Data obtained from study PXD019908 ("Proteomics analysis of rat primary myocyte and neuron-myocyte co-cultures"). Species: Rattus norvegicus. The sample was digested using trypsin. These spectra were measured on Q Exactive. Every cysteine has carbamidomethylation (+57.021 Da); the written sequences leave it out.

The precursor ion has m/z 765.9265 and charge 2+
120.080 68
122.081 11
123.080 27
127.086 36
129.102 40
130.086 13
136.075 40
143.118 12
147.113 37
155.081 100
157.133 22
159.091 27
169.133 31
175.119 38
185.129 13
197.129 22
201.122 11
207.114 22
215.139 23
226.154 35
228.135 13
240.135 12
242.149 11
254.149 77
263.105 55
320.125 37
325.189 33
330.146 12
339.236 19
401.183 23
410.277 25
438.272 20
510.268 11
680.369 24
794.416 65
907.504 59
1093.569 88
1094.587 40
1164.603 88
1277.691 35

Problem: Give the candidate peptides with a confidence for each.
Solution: GPVLAWINAVSTFR [0.99]

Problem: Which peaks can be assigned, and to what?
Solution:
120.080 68 imm(F)
122.081 11 ?
123.080 27 ?
127.086 36 a2
129.102 40 ?
130.086 13 ?
136.075 40 ?
143.118 12 ?
147.113 37 ?
155.081 100 b2
157.133 22 internal-LA-CO
159.091 27 imm(W)
169.133 31 internal-PV-CO
175.119 38 y1
185.129 13 internal-LA
197.129 22 internal-PV
201.122 11 ?
207.114 22 ?
215.139 23 ?
226.154 35 a3
228.135 13 internal-IN
240.135 12 ?
242.149 11 ?
254.149 77 b3
263.105 55 ?
320.125 37 ?
325.189 33 ?
330.146 12 ?
339.236 19 ?
401.183 23 ?
410.277 25 a5
438.272 20 b5
510.268 11 y4
680.369 24 y6
794.416 65 y7
907.504 59 y8
1093.569 88 y9
1094.587 40 ?
1164.603 88 y10
1277.691 35 y11